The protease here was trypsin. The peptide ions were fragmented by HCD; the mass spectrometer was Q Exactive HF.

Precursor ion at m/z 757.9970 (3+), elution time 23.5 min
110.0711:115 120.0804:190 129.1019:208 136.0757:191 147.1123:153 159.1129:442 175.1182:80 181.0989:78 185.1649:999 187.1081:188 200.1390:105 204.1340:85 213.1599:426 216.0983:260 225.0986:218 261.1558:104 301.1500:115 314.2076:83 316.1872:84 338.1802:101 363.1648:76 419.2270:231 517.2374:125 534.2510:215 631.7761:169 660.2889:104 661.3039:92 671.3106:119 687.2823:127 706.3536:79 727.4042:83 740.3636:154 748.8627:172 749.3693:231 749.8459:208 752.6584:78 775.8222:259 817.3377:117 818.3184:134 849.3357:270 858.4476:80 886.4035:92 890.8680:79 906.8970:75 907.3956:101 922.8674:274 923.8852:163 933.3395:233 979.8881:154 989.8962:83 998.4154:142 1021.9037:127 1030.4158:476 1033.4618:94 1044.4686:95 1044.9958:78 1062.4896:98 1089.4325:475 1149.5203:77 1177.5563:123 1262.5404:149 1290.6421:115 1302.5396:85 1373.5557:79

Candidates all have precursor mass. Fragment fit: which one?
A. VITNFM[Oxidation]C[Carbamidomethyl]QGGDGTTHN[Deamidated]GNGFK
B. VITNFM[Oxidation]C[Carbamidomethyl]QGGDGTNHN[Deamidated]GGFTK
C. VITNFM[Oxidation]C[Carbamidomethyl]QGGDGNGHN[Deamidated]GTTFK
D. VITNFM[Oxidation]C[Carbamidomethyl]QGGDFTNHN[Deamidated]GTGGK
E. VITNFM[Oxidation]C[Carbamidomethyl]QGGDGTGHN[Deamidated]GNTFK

The answer is D, VITNFM[Oxidation]C[Carbamidomethyl]QGGDFTNHN[Deamidated]GTGGK.

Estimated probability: 99%
Fragment annotation:
- 185.1649: a(2)
- 1030.4158: y(19)++
- 213.1599: b(2)
- 922.8674: y(17)++
- 849.3357: y(16)++
- 216.0983: internal TN
- 775.8222: y(15)++
- 419.2270: y(5)
- 534.2510: y(6)
- 129.1019: y(1)-H2O
- 120.0804: immonium F
- 187.1081: y(2)-NH3
- 631.7761: y(13)++
- 979.8881: y(18)++
- 147.1123: y(1)
- 1262.5404: y(13)
- 998.4154: y(19)-CH4SO++
- 687.2823: y(14)-NH3++
- 1021.9037: y(19)-NH3++
- 517.2374: y(10)++
- 671.3106: y(7)
- 817.3377: y(16)-CH4SO++
- 110.0711: immonium H
- 261.1558: y(3)
- 1033.4618: y(10)
- 886.4035: y(9)
- 204.1340: y(2)
- 314.2076: b(3)
- 890.8680: y(17)-CH4SO++
- 1373.5557: y(14)-NH3
- 363.1648: internal TNF